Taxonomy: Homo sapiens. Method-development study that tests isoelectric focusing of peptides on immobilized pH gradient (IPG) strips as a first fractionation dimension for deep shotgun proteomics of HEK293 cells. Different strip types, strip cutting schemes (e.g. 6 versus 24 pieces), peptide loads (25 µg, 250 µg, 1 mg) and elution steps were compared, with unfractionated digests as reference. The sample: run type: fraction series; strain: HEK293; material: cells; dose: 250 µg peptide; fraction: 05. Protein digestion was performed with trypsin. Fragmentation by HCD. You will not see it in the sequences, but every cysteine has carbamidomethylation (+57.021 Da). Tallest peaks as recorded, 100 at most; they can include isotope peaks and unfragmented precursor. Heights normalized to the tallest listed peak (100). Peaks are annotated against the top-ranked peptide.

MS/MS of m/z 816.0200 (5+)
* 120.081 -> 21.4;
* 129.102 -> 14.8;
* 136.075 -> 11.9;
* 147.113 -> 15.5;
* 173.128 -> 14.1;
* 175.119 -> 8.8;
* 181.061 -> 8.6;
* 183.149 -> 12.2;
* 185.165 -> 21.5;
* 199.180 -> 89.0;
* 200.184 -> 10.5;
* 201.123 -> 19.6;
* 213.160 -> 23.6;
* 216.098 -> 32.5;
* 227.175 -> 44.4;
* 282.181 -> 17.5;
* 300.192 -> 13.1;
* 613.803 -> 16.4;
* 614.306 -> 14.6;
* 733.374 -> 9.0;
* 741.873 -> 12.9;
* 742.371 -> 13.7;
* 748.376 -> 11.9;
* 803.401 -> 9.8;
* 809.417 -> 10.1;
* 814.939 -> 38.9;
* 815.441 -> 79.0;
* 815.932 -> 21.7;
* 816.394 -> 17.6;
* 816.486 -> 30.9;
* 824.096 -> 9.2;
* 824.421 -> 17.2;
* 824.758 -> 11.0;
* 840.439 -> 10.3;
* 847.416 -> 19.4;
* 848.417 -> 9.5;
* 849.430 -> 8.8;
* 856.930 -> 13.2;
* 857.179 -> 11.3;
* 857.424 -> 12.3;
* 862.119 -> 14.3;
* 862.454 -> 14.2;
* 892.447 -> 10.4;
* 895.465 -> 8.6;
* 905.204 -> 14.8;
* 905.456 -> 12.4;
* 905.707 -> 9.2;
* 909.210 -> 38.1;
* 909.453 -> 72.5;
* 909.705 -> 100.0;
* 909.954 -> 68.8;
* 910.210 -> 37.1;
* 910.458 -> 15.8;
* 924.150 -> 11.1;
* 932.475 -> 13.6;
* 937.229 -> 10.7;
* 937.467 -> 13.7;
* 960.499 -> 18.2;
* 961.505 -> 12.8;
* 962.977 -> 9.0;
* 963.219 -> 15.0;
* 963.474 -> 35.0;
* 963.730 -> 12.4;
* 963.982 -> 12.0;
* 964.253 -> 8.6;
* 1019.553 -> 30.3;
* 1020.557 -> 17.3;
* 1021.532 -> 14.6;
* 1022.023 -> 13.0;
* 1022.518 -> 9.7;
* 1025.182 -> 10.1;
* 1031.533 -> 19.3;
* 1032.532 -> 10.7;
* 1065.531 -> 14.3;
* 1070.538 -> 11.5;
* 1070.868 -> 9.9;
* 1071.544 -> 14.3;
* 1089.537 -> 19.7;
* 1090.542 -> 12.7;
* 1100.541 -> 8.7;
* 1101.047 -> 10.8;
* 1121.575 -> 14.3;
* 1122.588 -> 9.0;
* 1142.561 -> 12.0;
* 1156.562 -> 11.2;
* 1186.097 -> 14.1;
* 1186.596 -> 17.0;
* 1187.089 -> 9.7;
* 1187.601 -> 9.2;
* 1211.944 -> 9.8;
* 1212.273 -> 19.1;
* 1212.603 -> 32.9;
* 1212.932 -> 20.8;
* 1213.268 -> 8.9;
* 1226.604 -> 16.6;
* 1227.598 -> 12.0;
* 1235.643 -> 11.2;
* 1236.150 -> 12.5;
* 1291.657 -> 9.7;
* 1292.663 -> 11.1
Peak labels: 147.113 -> y1, 733.374 -> y6, 847.416 -> y7, 960.499 -> y8, 1089.537 -> y9, 1226.604 -> y10, 613.803 -> y10^2+, 1100.541 -> y18^2+, 1211.944 -> y31^3+, 227.175 -> b2, 129.102 -> y1-H2O, 809.417 -> b15-NH3^2+, 199.180 -> a2, 120.081 -> imm F, 200.184 -> a2 13C, 614.306 -> y10^2+ 13C, 848.417 -> y7 13C, 961.505 -> y8 13C, 1090.542 -> y9 13C, 1101.047 -> y18^2+ 13C, 1212.273 -> y31^3+ 13C, 1212.603 -> y31^3+ 13C2, 1212.932 -> y31^3+ 13C3, 1227.598 -> y10 13C
Peptide matches:
- LLSQPISQHGQLANFLQAHEHLSWLHEINSQELEK via the M+1 peak (high, 85%)
PTMs: none
Chemical formula: C182H280N52O55
Monoisotopic mass: 4074.0712 Da
Explained intensity: 25%
Bonds covered: 9 of 34
Protein: Nuclear pore complex protein Nup133 (NUP133, Q8WUM0)
Residues: 914-948
Observed mass: 4075.064 Da (M+1 peak)
Order not shown by the fragments: S3-Q4, P5-Q17, A18-L25, S30-E34